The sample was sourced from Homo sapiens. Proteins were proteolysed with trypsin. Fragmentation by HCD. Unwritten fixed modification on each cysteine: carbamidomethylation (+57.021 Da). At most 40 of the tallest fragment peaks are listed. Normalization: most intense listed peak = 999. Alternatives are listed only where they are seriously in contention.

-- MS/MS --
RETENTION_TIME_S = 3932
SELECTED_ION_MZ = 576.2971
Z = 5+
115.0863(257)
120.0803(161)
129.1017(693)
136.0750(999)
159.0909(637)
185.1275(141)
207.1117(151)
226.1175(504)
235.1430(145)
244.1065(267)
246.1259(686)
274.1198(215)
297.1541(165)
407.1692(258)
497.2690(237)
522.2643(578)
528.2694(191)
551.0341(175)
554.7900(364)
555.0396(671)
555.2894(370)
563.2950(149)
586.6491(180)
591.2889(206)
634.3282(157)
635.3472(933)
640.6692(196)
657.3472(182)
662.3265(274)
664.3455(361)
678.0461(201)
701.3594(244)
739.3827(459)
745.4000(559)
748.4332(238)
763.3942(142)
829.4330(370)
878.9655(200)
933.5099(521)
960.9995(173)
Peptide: YGWLAAPQAYVSEKHEGNKIIAFER (firm)
Mods: none | Chemical formula: C133H197N35O37 | Monoisotopic mass: 2876.4610 Da | Precursor mass error: -4.1 ppm | Bonds covered: 12 of 24 | Protein match: 1,4-alpha-glucan-branching enzyme (GBE1, Q04446) | Location: 594-618 | Species: Homo sapiens | Precursor neutral mass: 2876.449 Da | Residues whose order the peaks leave open: Y1-W3, L4-A5, P7-Q8, S12-K14, H15-K19, F23-R25
Ions assigned: imm. Y (136.0750), y(5) (635.3472), imm. W (159.0909), y(4) (522.2643), y(3)²⁺ (226.1175), y(19)³⁺ (739.3827), y(14)²⁺ (829.4330), y(17)³⁺ (664.3455), b(6) (662.3265), int. GW (244.1065), b(3) (407.1692), y(6) (748.4332), b(5) (591.2889), y(15)²⁺ (878.9655), y(16)³⁺ (640.6692), y(11)²⁺ (657.3472), int. APQ (297.1541), imm. F (120.0803), a(6) (634.3282), a(5) (563.2950), int. LA (185.1275)